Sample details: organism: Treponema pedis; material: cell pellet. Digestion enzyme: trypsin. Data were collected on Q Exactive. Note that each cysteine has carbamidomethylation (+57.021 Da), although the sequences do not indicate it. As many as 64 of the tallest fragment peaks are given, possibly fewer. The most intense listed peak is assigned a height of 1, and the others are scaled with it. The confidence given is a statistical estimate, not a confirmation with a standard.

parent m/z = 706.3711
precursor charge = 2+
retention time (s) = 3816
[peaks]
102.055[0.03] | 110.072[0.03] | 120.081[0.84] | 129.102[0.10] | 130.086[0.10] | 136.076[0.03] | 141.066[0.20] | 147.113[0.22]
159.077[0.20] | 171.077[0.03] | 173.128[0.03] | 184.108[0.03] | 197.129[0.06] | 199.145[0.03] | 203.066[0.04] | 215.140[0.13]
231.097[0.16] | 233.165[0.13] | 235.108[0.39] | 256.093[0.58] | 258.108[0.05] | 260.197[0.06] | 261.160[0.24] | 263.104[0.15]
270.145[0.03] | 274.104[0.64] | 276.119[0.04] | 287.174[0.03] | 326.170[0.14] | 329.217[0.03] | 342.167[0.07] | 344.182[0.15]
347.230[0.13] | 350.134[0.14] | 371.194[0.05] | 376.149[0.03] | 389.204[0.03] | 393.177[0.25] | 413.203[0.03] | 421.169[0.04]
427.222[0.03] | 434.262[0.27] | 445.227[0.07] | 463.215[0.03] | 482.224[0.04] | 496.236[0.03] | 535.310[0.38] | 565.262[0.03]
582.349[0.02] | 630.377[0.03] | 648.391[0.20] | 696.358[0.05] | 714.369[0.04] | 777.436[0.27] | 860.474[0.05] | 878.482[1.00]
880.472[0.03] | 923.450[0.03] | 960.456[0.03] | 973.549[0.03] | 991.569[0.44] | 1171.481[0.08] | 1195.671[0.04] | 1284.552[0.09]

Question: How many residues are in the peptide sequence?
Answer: Peptide length = 13 residues.

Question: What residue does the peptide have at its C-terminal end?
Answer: K, lysine.

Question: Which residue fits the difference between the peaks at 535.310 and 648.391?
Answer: The difference is 113.081, which corresponds to leucine or isoleucine (L/I), residue mass 113.084.

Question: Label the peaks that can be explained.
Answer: 147.11 = y(1), 260.20 = y(2), 347.23 = y(3), 434.26 = y(4), 535.31 = y(5), 648.39 = y(6), 777.44 = y(7), 878.48 = y(8), 991.57 = y(9), 159.08 = b(2), 274.10 = b(3), 421.17 = b(4), 129.10 = y(1)-H2O, 130.09 = y(1)-NH3, 329.22 = y(3)-H2O, 860.47 = y(8)-H2O, 973.55 = y(9)-H2O, 141.07 = b(2)-H2O, 256.09 = b(3)-H2O, 393.18 = a(4), 197.13 = int(LT-H2O), 203.07 = int(SD), 215.14 = int(LT), 231.10 = int(TE), 233.17 = int(FL-CO), 235.11 = int(DF-CO), 258.11 = int(TSS-H2O), 261.16 = int(FL), 263.10 = int(DF), 276.12 = int(TSS), 326.17 = int(LTE-H2O), 344.18 = int(LTE), 350.13 = int(SDF), 389.20 = int(ITSS), 445.23 = int(TEIT), 102.06 = immonium E, 120.08 = immonium F

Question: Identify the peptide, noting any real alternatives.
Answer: ASDFLTEITSSIK (99%)

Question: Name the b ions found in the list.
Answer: b2, b3 and b4.

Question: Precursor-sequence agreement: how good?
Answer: Referenced to the computed m/z of 706.3694, the error is +2.4 ppm.